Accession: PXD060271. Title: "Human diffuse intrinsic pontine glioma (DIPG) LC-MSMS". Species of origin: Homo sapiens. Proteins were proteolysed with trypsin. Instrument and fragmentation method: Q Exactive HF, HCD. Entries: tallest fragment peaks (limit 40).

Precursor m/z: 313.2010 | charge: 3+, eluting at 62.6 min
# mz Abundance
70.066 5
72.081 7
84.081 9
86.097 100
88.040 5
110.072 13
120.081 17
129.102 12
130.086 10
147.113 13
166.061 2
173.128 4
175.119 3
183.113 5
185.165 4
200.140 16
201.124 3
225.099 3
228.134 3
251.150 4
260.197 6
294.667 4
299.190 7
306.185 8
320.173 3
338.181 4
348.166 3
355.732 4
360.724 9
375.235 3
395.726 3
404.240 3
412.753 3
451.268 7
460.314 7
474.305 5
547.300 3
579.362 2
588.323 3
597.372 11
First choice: LNIHSIIK
Confidence in the match: 99%
Could also be: none
Calculated mass: 936.5757 Da | Mass error: +5.9 ppm | Explained intensity: 76% | Bond coverage: 6 of 7 | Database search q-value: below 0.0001 | Source protein: Dynamin-binding protein (DNMBP, Q6XZF7) | Species: Homo sapiens | Neutral mass: 936.581 Da | Order not fixed by the main ion series: S5-I6
Identified fragments:
m/z 84.081: Imm-K-NH3
m/z 86.097: Imm-L/I
m/z 110.072: Imm-H
m/z 129.102: y1-H2O
m/z 130.086: y1-NH3
m/z 147.113: y1
m/z 173.128: internal SI-CO
m/z 183.113: internal SI-H2O
m/z 200.140: a2
m/z 201.124: internal SI
m/z 225.099: internal HS
m/z 228.134: b2
m/z 251.150: internal IH
m/z 260.197: y2
m/z 299.190: y5++
m/z 320.173: internal IHS-H2O
m/z 338.181: internal IHS
m/z 355.732: y6++
m/z 404.240: y7-NH3++
m/z 412.753: y7++
m/z 451.268: internal IHSI
m/z 460.314: y4
m/z 547.300: b5-H2O
m/z 579.362: y5-H2O
m/z 597.372: y5